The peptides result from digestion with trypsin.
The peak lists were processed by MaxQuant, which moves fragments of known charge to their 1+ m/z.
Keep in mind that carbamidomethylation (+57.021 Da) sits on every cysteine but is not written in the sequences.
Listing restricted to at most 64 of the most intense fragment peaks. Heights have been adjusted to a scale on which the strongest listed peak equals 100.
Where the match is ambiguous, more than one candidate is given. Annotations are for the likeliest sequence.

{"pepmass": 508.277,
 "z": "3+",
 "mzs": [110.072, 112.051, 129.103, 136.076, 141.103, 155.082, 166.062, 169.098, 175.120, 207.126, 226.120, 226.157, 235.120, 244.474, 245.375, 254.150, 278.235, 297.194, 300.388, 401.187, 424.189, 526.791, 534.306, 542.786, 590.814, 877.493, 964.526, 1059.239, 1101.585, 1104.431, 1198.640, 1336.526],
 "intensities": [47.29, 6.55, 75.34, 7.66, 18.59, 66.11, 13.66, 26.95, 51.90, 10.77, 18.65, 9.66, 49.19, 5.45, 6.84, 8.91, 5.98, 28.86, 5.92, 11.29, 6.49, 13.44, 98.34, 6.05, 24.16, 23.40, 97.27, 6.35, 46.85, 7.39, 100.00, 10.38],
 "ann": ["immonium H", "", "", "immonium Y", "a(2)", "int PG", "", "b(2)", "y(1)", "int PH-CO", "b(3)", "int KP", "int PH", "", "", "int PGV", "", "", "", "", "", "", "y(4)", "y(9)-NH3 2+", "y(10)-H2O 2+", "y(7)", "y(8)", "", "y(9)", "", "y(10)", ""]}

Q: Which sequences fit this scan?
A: APGVPHSNTKPYVR
Reliability: almost certain